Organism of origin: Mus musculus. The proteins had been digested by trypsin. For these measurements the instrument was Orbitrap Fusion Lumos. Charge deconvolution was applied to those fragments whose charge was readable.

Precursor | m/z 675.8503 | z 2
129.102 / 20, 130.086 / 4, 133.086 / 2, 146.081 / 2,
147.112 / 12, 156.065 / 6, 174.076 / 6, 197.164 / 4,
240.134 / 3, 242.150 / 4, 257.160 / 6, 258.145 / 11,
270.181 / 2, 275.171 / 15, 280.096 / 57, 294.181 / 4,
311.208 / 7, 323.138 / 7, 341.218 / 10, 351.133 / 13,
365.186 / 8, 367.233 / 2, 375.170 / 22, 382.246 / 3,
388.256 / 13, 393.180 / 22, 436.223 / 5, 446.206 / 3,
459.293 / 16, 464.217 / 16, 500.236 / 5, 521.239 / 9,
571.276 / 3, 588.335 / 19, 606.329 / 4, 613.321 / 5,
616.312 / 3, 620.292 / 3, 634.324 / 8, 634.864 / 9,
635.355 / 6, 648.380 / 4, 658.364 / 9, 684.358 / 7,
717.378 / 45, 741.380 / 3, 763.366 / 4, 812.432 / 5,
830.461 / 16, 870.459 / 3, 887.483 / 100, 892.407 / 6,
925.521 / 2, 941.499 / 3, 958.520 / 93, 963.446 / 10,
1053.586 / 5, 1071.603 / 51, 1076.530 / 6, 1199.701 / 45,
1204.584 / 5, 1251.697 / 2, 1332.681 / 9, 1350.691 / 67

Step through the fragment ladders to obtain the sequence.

In neutral form, the 2+ precursor at m/z 675.8503 has a mass of 1349.686 Da.

y series from the C-terminal end, starting value H2O + H+ (19.018):
y1 147.112: +128.094 = K
y2 275.171: +128.059 = Q
y3 388.256: +113.085 = L/I
y4 459.293: +71.037 = A
y5 588.335: +129.042 = E
y6 717.378: +129.043 = E
y7 830.461: +113.083 = L/I
y8 887.483: +57.022 = G
y9 958.520: +71.037 = A
y10 1071.603: +113.083 = L/I
y11 1199.701: +128.098 = K
Between the last y ion and the whole peptide (MH+): 150.99 = C(+47.98)

The b-ion series, read from the N-terminus, with a start of 1.007 (one proton):
b 280.096: +279.089 = a stretch of undetermined residues
b 393.180: +113.084 = L/I
b 464.217: +71.037 = A
b 521.239: +57.022 = G
b 634.324: +113.085 = L/I
b 763.366: +129.042 = E
b 892.407: +129.041 = E
b 963.446: +71.039 = A
b 1076.530: +113.084 = L/I
b 1204.584: +128.054 = Q
Going from the last b ion to the whole peptide (MH+ minus water): 128.10 = K

The match is C[Trioxidation]KLAGLEEALQK (calculated mass 1349.686 Da). The ladders do not distinguish L from I.

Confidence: 0.90
Peak identities: 887.483 is y8, 958.520 is y9, 1350.691 is p, 280.096 is b2, 1071.603 is y10, 1199.701 is y11, 717.378 is y6, 393.180 is b3, 375.170 is b3-H2O, 129.102 is y1-H2O, 588.335 is y5, 459.293 is y4, 830.461 is y7, 464.217 is b4, 275.171 is y2, 388.256 is y3, 147.112 is y1, 258.145 is y2-NH3, 963.446 is b9, 521.239 is b5, 365.186 is a3, 634.324 is b6, 1076.530 is b10, 257.160 is y2-H2O, 892.407 is b8, 436.223 is a4, 1204.584 is b11, 1053.586 is y10-H2O, 763.366 is b7, 242.150 is int. LQ, 606.329 is a6, 130.086 is y1-NH3, 870.459 is y8-NH3, 941.499 is y9-NH3, 616.312 is b6-H2O, 446.206 is b4-H2O